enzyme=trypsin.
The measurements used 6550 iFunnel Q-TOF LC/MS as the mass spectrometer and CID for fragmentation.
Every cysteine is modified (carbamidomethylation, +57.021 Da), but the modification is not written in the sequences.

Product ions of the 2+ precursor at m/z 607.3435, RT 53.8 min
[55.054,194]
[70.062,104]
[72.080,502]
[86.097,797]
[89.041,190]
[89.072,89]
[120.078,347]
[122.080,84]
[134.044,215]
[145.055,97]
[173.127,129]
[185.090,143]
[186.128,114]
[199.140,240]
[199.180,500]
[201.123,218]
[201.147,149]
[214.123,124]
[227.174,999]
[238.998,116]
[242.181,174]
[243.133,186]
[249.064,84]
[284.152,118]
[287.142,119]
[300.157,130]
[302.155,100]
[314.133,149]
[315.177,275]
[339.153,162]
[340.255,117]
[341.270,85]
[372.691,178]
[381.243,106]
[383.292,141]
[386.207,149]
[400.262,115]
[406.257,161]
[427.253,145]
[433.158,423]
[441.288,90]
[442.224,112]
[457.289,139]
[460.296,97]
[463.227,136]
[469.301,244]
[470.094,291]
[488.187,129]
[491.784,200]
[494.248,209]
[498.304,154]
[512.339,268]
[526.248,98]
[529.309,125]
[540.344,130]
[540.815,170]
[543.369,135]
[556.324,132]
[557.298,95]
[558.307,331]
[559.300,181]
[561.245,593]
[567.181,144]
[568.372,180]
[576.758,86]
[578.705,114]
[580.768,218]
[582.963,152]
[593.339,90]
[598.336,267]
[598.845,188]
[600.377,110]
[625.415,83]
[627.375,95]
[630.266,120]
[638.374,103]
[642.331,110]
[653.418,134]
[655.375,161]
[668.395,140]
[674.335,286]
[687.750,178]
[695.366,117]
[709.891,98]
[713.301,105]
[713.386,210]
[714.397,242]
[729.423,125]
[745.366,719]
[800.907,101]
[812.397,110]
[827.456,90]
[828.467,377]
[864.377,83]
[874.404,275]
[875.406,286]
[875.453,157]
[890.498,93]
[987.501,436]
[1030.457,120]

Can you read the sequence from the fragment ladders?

The precursor ion at m/z 607.3435 carries charge 2+, so its neutral mass is 1212.672 Da.

y series (read from the C-terminus; start 19.018, water plus a proton):
y1 134.044: +115.026 = D
y? 433.158: +299.114 = an open gap
y? 561.245: +128.087 = K
y? 674.335: +113.090 = L/I
y? 745.366: +71.031 = A
y? 874.404: +129.038 = E
y? 987.501: +113.097 = L/I
What remains between the final y ion and the whole peptide (MH+)? 226.18 = maybe L/I + L/I

b series, read from the N-terminus, starting from a proton (1.007):
b2 227.174: +226.167 = maybe L/I + L/I
b3 340.255: +113.081 = L/I
b4 469.301: +129.046 = E
b5 540.344: +71.043 = A
b6 653.418: +113.074 = L/I

So far the sequence reads <gap 226.167>LEALK<gap 299.114>D, with masses in place of the unread parts. I and L are not distinguished.

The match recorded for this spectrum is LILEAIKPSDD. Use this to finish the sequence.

- LI: calculated 226.168, observed 226.167
- PSD: calculated 299.112, observed 299.114
Peptide mass: 1212.660 Da (calculated).

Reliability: probable, 90%
Interpreted peaks: immonium P (70.062); immonium L/I (86.097); y1 (134.044); a2 (199.180); b2 (227.174); b3 (340.255); internal ILEA (427.253); y4 (433.158); b4 (469.301); y9++ (494.248); a5 (512.339); b5 (540.344); b10++ (540.815); y5 (561.245); p-H2O++ (598.336); b6 (653.418); y6 (674.335); y7 (745.366); y8 (874.404); y8 13C (875.406); y9 (987.501)